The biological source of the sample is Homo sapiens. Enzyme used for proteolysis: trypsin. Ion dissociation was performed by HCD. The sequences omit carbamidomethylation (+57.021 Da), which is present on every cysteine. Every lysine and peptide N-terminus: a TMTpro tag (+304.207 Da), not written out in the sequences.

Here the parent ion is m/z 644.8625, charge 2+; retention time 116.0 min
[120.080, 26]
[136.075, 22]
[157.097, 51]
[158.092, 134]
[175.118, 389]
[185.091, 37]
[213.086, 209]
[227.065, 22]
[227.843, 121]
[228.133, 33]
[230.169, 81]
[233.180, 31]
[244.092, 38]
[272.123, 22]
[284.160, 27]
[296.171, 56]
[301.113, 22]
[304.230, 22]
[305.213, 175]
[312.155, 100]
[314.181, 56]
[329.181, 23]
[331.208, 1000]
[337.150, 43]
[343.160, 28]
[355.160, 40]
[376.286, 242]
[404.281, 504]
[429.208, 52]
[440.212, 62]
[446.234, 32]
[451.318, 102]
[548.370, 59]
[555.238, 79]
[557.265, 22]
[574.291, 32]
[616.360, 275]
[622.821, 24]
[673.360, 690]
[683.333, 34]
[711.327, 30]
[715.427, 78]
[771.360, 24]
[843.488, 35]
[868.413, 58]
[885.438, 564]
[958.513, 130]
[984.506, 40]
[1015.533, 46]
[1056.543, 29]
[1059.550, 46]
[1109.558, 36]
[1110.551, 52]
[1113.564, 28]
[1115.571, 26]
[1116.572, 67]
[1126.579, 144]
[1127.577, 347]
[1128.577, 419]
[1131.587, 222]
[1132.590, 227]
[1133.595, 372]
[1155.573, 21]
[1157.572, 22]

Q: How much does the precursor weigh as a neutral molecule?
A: Taking the proton mass 1.00728 off the m/z and then multiplying by 2 gives 1287.710 Da.

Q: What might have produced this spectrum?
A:
* VPDVQDGVR: 99%

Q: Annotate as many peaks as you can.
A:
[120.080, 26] unknown
[136.075, 22] unknown
[157.097, 51] int GV
[158.092, 134] y1-NH3
[175.118, 389] y1
[185.091, 37] int PD-CO
[213.086, 209] int PD
[227.065, 22] unknown
[227.843, 121] unknown
[228.133, 33] int VQ
[230.169, 81] unknown
[233.180, 31] unknown
[244.092, 38] int QD
[272.123, 22] int DGV
[284.160, 27] unknown
[296.171, 56] unknown
[301.113, 22] int QDG
[304.230, 22] unknown
[305.213, 175] cleaved tag
[312.155, 100] int PDV
[314.181, 56] y3-NH3
[329.181, 23] unknown
[331.208, 1000] y3
[337.150, 43] unknown
[343.160, 28] int DVQ
[355.160, 40] unknown
[376.286, 242] a1
[404.281, 504] b1
[429.208, 52] y4-NH3
[440.212, 62] int PDVQ
[446.234, 32] y4
[451.318, 102] unknown
[548.370, 59] unknown
[555.238, 79] int PDVQD
[557.265, 22] y5-NH3
[574.291, 32] y5
[616.360, 275] b3
[622.821, 24] unknown
[673.360, 690] y6
[683.333, 34] unknown
[711.327, 30] unknown
[715.427, 78] b4
[771.360, 24] y7-NH3
[843.488, 35] b5
[868.413, 58] y8-NH3
[885.438, 564] y8
[958.513, 130] b6
[984.506, 40] unknown
[1015.533, 46] b7
[1056.543, 29] unknown
[1059.550, 46] unknown
[1109.558, 36] unknown
[1110.551, 52] unknown
[1113.564, 28] unknown
[1115.571, 26] unknown
[1116.572, 67] unknown
[1126.579, 144] unknown
[1127.577, 347] unknown
[1128.577, 419] unknown
[1131.587, 222] unknown
[1132.590, 227] unknown
[1133.595, 372] unknown
[1155.573, 21] unknown
[1157.572, 22] unknown

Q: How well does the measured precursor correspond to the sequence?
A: A theoretical m/z of 644.8627 puts the error at -0.2 ppm.

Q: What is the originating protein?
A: Plectin (PLEC, Q15149), residues 402 to 410.